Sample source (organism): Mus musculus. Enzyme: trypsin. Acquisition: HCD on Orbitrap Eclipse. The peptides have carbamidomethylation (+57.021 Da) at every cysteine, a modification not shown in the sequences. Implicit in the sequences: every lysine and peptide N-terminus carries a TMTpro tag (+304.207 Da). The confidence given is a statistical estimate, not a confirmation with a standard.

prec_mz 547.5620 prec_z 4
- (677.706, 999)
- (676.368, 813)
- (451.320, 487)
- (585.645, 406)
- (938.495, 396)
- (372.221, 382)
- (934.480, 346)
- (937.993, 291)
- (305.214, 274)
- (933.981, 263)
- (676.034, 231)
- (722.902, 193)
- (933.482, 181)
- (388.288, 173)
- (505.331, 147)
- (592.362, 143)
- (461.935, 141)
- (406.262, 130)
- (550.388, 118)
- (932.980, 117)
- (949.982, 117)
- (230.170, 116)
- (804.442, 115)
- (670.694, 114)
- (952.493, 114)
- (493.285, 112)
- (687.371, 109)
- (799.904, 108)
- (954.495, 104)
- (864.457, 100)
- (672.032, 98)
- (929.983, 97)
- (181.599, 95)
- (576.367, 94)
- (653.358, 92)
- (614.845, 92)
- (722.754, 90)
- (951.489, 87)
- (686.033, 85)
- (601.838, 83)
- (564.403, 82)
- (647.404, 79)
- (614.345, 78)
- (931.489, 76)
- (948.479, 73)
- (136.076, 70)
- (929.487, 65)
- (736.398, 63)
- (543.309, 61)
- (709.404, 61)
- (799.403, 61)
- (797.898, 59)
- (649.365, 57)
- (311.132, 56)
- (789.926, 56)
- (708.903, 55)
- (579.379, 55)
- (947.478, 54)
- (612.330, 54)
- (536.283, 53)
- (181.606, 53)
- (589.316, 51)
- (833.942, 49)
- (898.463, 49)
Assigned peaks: no ion series assigned
Plausible peptides: no peptide assigned
Neutral mass: 2186.219 Da